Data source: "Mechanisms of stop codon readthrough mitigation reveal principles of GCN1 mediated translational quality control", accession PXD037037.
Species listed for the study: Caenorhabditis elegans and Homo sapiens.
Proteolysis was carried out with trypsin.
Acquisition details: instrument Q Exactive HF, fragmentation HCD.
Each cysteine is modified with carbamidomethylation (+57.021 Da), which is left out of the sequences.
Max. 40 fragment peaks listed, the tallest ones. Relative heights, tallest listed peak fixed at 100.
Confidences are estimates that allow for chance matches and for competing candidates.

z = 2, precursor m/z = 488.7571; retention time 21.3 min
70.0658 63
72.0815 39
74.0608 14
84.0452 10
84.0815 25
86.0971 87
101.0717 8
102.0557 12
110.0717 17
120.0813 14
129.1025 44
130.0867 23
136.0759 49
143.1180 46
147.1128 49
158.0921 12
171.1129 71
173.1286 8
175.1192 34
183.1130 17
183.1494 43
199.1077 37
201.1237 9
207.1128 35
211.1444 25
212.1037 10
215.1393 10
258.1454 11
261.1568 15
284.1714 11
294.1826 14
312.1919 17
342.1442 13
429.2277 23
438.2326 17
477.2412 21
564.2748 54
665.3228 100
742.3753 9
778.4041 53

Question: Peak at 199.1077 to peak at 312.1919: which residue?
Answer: Observed difference: 113.0842. Matching residue: leucine or isoleucine (L/I). Residue mass: 113.0841.

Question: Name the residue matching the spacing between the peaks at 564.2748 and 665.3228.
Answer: The spacing comes out at 101.0480. That corresponds to threonine (T), residue mass 101.0477.

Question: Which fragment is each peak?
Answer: 70.0658 (imm(P)); 74.0608 (a_1); 86.0971 (imm(L/I)); 158.0921 (y_1-NH3); 171.1129 (a_2); 175.1192 (y_1); 183.1494 (internal PL-CO); 199.1077 (b_2); 211.1444 (internal PL); 215.1393 (internal LT); 294.1826 (b_3-H2O); 312.1919 (b_3); 429.2277 (y_9-H2O++); 438.2326 (y_9++); 477.2412 (y_5); 564.2748 (y_6); 665.3228 (y_7); 778.4041 (y_8)

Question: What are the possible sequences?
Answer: TPLTSGSSAR
ID confidence: confident, 99%
Alternatives: n/a

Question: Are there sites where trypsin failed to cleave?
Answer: No site was missed.

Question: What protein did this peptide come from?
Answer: CUB domain-containing protein (CELE_H34I24.2, O76672, Caenorhabditis elegans), residues 387 to 396.

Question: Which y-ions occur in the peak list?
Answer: y1, y5, y6, y7, y8 and y9.